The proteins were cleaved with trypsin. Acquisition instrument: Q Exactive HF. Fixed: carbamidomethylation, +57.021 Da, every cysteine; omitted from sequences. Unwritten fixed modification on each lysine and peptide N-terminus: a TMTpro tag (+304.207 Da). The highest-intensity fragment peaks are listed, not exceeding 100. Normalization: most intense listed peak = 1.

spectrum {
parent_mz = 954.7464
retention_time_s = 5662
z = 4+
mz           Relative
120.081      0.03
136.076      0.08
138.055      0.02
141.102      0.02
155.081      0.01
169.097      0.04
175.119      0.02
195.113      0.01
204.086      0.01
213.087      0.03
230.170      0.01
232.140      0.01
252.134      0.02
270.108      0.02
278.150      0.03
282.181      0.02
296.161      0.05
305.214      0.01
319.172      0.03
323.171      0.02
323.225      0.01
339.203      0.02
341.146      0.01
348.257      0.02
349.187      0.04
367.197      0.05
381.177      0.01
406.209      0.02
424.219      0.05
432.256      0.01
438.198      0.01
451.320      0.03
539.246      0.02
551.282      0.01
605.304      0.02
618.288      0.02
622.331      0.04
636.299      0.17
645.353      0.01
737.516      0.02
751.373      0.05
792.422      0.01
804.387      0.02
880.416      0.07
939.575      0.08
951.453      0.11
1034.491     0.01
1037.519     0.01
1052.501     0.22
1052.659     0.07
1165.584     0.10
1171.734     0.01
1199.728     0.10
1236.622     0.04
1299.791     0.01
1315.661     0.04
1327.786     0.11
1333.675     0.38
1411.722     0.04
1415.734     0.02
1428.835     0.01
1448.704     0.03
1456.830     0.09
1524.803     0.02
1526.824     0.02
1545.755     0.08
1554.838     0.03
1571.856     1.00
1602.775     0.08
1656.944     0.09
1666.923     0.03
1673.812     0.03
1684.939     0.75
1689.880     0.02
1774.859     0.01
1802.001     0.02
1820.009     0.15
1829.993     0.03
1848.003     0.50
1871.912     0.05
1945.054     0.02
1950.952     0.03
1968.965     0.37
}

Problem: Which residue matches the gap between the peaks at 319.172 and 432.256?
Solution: The two peaks differ by 113.084; this matches leucine or isoleucine (L/I), residue mass 113.084.

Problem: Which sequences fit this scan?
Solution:
1. KSDLFQEDLYPPTAGPDPALTAEEW(kyn)LSGR 90%

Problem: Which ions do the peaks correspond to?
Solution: 120.08 is F immonium | 136.08 is Y immonium | 141.10 is PA-CO internal | 155.08 is GP internal | 169.10 is PA internal | 175.12 is y1 | 195.11 is PP internal | 213.09 is PD internal | 232.14 is y2 | 270.11 is GPD internal | 278.15 is PPT-H2O internal | 282.18 is PAL internal | 296.16 is PPT internal | 305.21 is intact tag | 319.17 is y3 | 341.15 is AGPD internal | 367.20 is PPTA internal | 381.18 is PDPA internal | 424.22 is PPTAG internal | 432.26 is y4 | 539.25 is PTAGPD internal | 605.30 is y5-NH3 | 622.33 is y5 | 737.52 is b1 | 751.37 is y6 | 880.42 is y7 | 939.58 is b3 | 951.45 is y8 | 1034.49 is y9-H2O | 1052.50 is y9 | 1052.66 is b4 | 1165.58 is y10 | 1171.73 is a5 | 1199.73 is b5 | 1236.62 is y11 | 1299.79 is a6 | 1315.66 is y12-H2O | 1327.79 is b6 | 1333.68 is y12 | 1428.84 is a7 | 1448.70 is y13 | 1456.83 is b7 | 1545.76 is y14 | 1554.84 is b8-NH3 | 1571.86 is b8 | 1602.78 is y15 | 1656.94 is a9 | 1666.92 is b9-H2O | 1673.81 is y16 | 1684.94 is b9 | 1774.86 is y17 | 1820.01 is a10 | 1829.99 is b10-H2O | 1848.00 is b10 | 1871.91 is y18 | 1945.05 is b11 | 1950.95 is y19-H2O | 1968.97 is y19